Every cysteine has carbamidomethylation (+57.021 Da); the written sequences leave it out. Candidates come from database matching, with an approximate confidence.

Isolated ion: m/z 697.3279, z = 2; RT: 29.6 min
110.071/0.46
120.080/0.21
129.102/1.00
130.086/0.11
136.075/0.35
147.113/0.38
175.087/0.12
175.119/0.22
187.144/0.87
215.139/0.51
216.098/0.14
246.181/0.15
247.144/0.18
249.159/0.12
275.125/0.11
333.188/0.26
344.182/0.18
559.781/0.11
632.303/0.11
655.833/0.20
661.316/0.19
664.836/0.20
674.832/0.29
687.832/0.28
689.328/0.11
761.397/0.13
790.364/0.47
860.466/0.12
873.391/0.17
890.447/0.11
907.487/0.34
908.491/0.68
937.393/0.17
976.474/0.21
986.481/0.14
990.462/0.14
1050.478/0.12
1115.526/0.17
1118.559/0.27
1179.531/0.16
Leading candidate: TLELM[+15.9949]EAEENAK
Confidence: near certain, 99%
Competing matches: none found
Modifications: oxidation on M5; Chemical formula: C57H96N14O24S; Monoisotopic mass: 1392.6443 Da; Cleavages seen: 6 of 11; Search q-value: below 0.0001; Protein's organism: Prevotella intermedia; Order not fixed by the main ion series: T1-L2, A7-A11
Annotated peaks:
129.102 → y1-H2O
130.086 → y1-NH3
147.113 → y1
187.144 → a2
215.139 → b2
344.182 → b3
661.316 → y6
790.364 → y7
873.391 → y8-CH4SO
937.393 → y8
986.481 → y9-CH4SO
1050.478 → y9
1115.526 → y10-CH4SO
1179.531 → y10

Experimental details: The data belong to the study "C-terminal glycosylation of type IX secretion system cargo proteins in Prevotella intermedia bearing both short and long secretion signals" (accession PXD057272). Sample from Prevotella intermedia ATCC 25611 = DSM 20706. The sample: strain: ATCC 25611; medium: brain-heart infusion and tryptic soy broth with hemin, vitamin K and cysteine; time: 24 h growth. Cleaved with trypsin. Instrument | Orbitrap Fusion Lumos.